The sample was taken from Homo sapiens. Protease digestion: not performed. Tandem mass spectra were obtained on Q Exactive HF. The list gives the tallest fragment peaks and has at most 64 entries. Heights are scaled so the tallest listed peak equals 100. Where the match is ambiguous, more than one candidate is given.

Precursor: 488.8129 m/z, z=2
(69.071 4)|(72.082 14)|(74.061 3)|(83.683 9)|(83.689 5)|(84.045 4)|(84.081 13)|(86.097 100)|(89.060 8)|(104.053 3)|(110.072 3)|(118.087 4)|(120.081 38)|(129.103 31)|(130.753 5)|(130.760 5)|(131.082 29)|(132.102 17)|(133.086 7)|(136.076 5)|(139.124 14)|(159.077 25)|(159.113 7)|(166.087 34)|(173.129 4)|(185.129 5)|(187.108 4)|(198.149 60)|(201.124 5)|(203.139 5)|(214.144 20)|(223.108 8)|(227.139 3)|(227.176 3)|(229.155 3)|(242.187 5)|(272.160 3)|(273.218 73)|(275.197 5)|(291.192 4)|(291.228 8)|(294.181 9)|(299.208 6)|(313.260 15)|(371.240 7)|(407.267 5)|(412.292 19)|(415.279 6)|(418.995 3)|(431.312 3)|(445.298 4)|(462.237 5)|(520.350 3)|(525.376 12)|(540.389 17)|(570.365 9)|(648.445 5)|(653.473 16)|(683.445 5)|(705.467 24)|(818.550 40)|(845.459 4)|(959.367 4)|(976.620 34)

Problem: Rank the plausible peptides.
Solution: SAIGKILKF
Confidence: almost certain

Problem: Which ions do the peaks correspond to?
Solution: 166.087 -> y1, 294.181 -> y2, 407.267 -> y3, 520.350 -> y4, 648.445 -> y5, 705.467 -> y6, 818.550 -> y7, 445.298 -> y8^2, 159.077 -> b2, 272.160 -> b3, 570.365 -> b6, 683.445 -> b7, 131.082 -> a2, 976.620 -> p, 299.208 -> int IGK, 412.292 -> int IGKI, 84.081 -> imm K-NH3, 86.097 -> imm L/I, 120.081 -> imm F